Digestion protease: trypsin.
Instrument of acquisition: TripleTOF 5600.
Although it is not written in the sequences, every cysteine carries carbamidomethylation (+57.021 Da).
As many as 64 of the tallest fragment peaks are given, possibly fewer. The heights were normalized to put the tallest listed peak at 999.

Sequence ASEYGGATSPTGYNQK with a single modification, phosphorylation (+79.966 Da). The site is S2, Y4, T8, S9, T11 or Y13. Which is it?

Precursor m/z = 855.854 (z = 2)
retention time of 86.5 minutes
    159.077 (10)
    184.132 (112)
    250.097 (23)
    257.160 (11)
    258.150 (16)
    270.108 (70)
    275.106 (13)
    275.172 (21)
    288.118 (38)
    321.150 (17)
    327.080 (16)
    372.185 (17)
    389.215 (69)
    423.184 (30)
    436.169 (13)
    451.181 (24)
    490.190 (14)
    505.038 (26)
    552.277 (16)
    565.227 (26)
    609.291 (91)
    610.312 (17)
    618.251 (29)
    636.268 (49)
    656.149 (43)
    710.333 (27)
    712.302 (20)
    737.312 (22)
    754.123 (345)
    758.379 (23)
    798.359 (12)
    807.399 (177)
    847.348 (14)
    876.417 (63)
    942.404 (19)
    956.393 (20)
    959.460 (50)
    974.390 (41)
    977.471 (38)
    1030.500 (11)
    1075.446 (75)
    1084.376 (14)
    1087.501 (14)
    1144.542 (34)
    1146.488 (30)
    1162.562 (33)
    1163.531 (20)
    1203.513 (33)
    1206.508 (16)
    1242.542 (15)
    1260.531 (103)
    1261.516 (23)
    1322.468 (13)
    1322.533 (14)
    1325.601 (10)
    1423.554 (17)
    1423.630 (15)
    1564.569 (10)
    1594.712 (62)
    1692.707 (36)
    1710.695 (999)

The peptide is ASEYGGATS(ph)PTGYNQK, with the modification on S9. The assignment to S9 agrees with b8 at 737.312 and y8 at 974.390, while the assignment to T8 does not. Supporting ion data: y6 at 710.333 and y7 at 807.399. Fit: S9, not T11. The ion evidence from y5 at 609.291, y6 at 710.333 and y7 at 807.399 matches a modified S9 and not a modification on Y13.

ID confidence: 99%
Matched peaks: y2 = 275.172 | y3 = 389.215 | y4 = 552.277 | y5 = 609.291 | y6 = 710.333 | y7 = 807.399 | y8 = 974.390 | y9 = 1075.446 | y10 = 1146.488 | y11 = 1203.513 | y12 = 1260.531 | y13²⁺ = 712.302 | b2 = 159.077 | b3 = 288.118 | b4 = 451.181 | b6 = 565.227 | b7 = 636.268 | b8 = 737.312 | b13 = 1322.468 | b15 = 1564.569 | y2-H2O = 257.160 | y2-NH3 = 258.150 | y3-NH3 = 372.185 | y8-H3PO4 = 876.417 | y8-H2O = 956.393 | y9-H3PO4 = 977.471 | y12-H3PO4 = 1162.562 | y13-H3PO4 = 1325.601 | b3-H2O = 270.108 | b5-H2O = 490.190 | b7-H2O = 618.251 | a4 = 423.184 | p-NH3²⁺ = 847.348 | p = 1710.695